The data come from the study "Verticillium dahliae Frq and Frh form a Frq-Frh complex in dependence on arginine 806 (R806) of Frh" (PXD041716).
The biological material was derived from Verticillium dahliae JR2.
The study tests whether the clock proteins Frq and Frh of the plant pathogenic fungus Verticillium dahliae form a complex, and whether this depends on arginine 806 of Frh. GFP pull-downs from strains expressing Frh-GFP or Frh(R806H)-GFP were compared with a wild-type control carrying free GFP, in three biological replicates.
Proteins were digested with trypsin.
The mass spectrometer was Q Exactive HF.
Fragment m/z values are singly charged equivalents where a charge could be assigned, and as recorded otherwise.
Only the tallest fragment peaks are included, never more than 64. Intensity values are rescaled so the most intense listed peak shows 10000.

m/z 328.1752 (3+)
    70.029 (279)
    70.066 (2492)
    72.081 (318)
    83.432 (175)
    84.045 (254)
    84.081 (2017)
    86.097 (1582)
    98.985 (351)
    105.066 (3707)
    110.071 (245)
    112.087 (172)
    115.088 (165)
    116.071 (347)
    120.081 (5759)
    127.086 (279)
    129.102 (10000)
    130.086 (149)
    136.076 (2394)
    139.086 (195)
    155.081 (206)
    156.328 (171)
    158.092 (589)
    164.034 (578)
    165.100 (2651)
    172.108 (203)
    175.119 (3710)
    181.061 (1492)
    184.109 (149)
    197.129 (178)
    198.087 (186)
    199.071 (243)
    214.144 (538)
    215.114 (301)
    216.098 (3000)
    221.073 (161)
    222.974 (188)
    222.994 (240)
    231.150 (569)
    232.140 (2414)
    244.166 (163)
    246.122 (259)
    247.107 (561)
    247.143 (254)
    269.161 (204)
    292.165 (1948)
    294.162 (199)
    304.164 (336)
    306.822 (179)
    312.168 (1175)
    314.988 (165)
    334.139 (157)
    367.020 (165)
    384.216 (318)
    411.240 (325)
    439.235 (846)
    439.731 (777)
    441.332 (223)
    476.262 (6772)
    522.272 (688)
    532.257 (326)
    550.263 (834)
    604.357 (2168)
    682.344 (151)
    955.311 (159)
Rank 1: SQYKFPGR
Conf.: confident
Could also be: n/a
Explained intensity: 60%
Bonds covered: 6 of 7
Source protein: Uncharacterized protein (BJF96_g7221, A0A2J8BXG0)
Protein positions: 155-162
Organism: Verticillium dahliae
Observed mass: 981.504 Da
Annotated peaks:
immonium P: 70.066
immonium Q-NH3: 84.045
immonium K-NH3: 84.081
immonium R-NH3: 112.087
immonium F: 120.081
int. PG-CO: 127.086
immonium Y: 136.076
int. PG: 155.081
y1-NH3: 158.092
y3^2+: 165.100
y1: 175.119
b2-H2O: 198.087
b2-NH3: 199.071
y2-NH3: 215.114
b2: 216.098
y2: 232.140
int. YK: 292.165
y3-NH3: 312.168
y6^2+: 384.216
int. YKF: 439.235
y7-NH3^2+: 439.731
y4: 476.262
y5: 604.357